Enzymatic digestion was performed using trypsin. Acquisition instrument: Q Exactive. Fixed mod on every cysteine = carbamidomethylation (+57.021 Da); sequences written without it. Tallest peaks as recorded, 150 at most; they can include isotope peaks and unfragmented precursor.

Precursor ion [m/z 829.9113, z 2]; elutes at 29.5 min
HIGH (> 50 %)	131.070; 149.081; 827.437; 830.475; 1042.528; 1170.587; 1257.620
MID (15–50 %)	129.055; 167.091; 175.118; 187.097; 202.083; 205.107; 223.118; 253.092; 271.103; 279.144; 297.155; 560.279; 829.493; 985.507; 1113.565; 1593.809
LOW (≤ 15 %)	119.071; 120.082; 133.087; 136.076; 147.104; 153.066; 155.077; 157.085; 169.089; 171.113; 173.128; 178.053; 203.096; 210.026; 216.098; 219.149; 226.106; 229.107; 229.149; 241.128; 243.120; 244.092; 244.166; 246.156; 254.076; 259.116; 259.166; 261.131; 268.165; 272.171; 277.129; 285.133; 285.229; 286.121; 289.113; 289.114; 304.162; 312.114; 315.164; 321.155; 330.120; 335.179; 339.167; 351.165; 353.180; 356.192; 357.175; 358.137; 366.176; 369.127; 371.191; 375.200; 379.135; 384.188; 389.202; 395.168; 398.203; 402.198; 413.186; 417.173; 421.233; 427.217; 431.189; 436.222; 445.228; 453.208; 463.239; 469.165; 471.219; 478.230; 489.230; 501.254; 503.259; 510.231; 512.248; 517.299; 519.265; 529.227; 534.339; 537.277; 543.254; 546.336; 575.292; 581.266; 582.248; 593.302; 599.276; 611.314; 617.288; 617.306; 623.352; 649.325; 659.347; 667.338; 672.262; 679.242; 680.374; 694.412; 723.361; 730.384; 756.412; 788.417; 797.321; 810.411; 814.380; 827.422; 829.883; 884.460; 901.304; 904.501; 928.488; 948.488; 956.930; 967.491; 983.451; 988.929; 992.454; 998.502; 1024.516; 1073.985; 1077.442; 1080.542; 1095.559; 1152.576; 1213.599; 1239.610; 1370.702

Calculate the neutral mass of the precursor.
1657.808 Da, calculated as (m/z − 1.00728) × 2.

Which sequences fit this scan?
NSSLSGAGGTPAVGGAAER (prob. 0.99)

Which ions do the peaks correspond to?
171.113,internal AV
175.118,y1
202.083,b2
216.098,internal SGA
268.165,internal PAV
271.103,b3-H2O
289.114,b3
304.162,y2
375.200,y3
384.188,b4-H2O
402.198,b4
471.219,b5-H2O
489.230,b5
503.259,y5
529.227,b6-NH3
543.254,y6-NH3
560.279,y6
599.276,b7-H2O
617.288,b7
659.347,y7
730.384,y8
810.411,y9-NH3
827.437,y9
928.488,y10
967.491,y11-H2O
983.451,b12-NH3
985.507,y11
1024.516,y12-H2O
1042.528,y12
1095.559,y13-H2O
1113.565,y13
1152.576,y14-H2O
1170.587,y14
1239.610,y15-H2O
1257.620,y15
1370.702,y16

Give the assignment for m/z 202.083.
m/z 202.083, ion b2, the first 2 residues (NS), charge 1+.

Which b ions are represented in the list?
b2, b3, b4, b5 and b7.